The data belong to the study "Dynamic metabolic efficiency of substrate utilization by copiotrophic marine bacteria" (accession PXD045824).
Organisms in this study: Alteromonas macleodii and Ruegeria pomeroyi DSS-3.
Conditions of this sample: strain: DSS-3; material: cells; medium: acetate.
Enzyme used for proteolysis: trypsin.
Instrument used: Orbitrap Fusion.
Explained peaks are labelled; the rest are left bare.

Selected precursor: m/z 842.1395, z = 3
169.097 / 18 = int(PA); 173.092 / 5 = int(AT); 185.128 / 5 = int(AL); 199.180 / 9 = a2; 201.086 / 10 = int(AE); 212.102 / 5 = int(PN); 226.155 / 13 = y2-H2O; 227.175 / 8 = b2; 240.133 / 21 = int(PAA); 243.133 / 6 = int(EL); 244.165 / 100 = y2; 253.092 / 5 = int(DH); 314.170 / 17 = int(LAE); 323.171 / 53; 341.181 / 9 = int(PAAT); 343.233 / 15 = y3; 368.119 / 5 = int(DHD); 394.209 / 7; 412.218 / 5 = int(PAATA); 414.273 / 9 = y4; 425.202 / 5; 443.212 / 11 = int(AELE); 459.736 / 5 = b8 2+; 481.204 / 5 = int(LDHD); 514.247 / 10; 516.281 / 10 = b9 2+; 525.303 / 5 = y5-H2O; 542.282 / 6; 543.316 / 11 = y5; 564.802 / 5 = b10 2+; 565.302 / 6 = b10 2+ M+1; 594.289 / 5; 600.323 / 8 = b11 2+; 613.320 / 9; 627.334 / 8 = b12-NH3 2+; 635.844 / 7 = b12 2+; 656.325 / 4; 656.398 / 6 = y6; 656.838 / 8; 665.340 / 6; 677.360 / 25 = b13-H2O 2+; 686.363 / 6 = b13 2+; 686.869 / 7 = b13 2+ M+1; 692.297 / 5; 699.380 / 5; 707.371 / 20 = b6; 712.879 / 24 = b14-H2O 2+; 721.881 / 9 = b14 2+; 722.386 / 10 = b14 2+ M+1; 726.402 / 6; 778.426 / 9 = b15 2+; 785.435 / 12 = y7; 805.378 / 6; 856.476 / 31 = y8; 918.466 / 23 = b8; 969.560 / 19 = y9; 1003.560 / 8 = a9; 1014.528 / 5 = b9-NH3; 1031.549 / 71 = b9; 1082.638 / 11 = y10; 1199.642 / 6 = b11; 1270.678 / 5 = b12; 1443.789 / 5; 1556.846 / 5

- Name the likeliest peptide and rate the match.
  {"LLLDHDPNLPAATALLAELEAVPK": "99%"}